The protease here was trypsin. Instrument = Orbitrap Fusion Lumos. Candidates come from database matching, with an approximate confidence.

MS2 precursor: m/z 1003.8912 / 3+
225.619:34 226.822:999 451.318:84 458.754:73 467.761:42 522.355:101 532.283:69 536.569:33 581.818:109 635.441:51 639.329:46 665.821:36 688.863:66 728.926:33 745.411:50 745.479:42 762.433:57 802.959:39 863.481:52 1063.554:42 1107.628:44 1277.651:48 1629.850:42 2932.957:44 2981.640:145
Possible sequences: {"(+304.21)-AVSEATAEVDVISAAALSEQQLAK(+304.21)": 0.90}
Formula: C118[13C]14H223N29[15N]4O45
Intensity explained: 22%
Bonds covered: 8 of 23
Measured neutral mass: 3008.652 Da
Residues whose order the peaks leave open: A1-A5, A7-E8, V9-D10, V11-L17, S18-Q21
Interpreted peaks: 451.318 [y1+], 522.355 [y2+], 635.441 [y3+], 762.433 [b5+], 863.481 [b6+], 1063.554 [b8+], 1107.628 [y7+], 1277.651 [b10+], 1629.850 [b14-H2O+]